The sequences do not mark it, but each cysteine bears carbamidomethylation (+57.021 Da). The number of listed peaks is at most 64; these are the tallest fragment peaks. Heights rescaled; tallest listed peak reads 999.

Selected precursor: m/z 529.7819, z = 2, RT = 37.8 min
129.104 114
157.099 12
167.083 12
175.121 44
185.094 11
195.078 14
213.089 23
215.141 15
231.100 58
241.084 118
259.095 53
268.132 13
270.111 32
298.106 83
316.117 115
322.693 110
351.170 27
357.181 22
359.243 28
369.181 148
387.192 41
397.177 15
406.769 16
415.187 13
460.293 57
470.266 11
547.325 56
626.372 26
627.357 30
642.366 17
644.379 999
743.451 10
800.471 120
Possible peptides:
  EEGVPSTAIR (99%)
Mods: none | Theoretical neutral mass: 1057.5404 Da | Error: +8.4 ppm | Protein: Cyclin-dependent kinase 1 (CDK1, P06493) | Protein positions: 41-50 | Species: Homo sapiens | Neutral mass: 1057.549 Da | Residues the ladder does not order: A8-I9
Identified fragments: [(175.121, "y1+"), (359.243, "y3+"), (460.293, "y4+"), (547.325, "y5+"), (644.379, "y6+"), (322.693, "y6++"), (743.451, "y7+"), (800.471, "y8+"), (259.095, "b2+"), (316.117, "b3+"), (415.187, "b4+"), (626.372, "y6-H2O+"), (627.357, "y6-NH3+"), (241.084, "b2-H2O+"), (298.106, "b3-H2O+"), (397.177, "b4-H2O+"), (231.100, "a2+"), (387.192, "a4+"), (129.104, "GV-CO internal"), (157.099, "GV internal"), (167.083, "PS-H2O internal"), (185.094, "PS internal"), (357.181, "PSTA internal"), (470.266, "PSTAI internal")]

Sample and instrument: Taxonomy: Homo sapiens. The data were collected using HCD fragmentation.